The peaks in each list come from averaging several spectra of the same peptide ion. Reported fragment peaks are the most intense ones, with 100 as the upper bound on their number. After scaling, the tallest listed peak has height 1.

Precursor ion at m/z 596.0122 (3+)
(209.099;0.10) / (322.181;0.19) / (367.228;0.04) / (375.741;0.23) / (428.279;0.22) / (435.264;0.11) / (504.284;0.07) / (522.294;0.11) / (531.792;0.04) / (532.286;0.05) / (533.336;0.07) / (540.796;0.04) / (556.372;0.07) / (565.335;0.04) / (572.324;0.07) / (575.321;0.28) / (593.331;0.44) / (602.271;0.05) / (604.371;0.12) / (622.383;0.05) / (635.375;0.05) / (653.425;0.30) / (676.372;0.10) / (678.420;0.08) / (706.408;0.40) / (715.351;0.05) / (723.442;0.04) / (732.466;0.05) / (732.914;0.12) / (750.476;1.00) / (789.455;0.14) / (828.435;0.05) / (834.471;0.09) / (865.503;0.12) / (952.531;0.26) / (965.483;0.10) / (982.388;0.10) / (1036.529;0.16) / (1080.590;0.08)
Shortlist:
  AHLLSALQSDPPKPIAK (99%)
PTMs: none
Fragment matches: y4 at 428.28 | y5 at 556.37 | y6 at 653.43 | y7 at 750.48 | y7^2+ at 375.74 | y8 at 865.50 | y9 at 952.53 | y10 at 1080.59 | y10^2+ at 540.80 | y13^2+ at 676.37 | y14^2+ at 732.91 | y15^2+ at 789.46 | y16^3+ at 572.32 | b2 at 209.10 | b3 at 322.18 | b4 at 435.26 | b5 at 522.29 | b6 at 593.33 | b7 at 706.41 | b8 at 834.47 | b10 at 1036.53 | y7-NH3^2+ at 367.23 | y10-H2O^2+ at 531.79 | y10-NH3^2+ at 532.29 | b5-H2O at 504.28 | b6-H2O at 575.32 | a6 at 565.34 | a7 at 678.42 | PPKPI internal at 533.34 | PPKPIA internal at 604.37

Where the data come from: The material is from Zea mays. The peptide ions were fragmented by CID.